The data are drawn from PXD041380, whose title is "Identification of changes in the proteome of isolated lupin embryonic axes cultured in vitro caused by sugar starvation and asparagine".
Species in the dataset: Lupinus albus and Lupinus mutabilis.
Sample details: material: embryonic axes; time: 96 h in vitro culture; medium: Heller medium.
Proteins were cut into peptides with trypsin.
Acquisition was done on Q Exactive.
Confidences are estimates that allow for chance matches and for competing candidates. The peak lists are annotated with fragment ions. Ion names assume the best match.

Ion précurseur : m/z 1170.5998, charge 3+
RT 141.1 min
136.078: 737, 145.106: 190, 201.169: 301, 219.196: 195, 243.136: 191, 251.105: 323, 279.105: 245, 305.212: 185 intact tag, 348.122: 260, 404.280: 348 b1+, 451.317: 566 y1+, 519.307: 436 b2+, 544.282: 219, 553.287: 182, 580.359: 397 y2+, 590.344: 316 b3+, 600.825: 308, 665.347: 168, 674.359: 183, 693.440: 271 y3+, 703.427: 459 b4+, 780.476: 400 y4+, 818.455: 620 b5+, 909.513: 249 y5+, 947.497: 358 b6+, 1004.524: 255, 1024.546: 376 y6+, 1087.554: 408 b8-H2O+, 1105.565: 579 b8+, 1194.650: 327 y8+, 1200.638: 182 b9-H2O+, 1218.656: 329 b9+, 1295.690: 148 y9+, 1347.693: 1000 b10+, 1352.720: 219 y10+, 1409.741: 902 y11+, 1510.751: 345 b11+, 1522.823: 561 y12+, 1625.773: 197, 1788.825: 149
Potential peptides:
* (itraq8)-VDAIDEASLEYNYSIIGGTGLDESLEK(itraq8) (near certain)
Mods: an iTRAQ 8-plex tag on the N-terminus and an iTRAQ 8-plex tag on K27 | Elemental formula: C140[13C]14H245N35[15N]2O55 | Mass error: -4.2 ppm | Explained intensity: 71% | From protein: Protein LlR18B (Lalb_Chr20g0121081, A0A6A5NCM4) | Position in protein: 71-97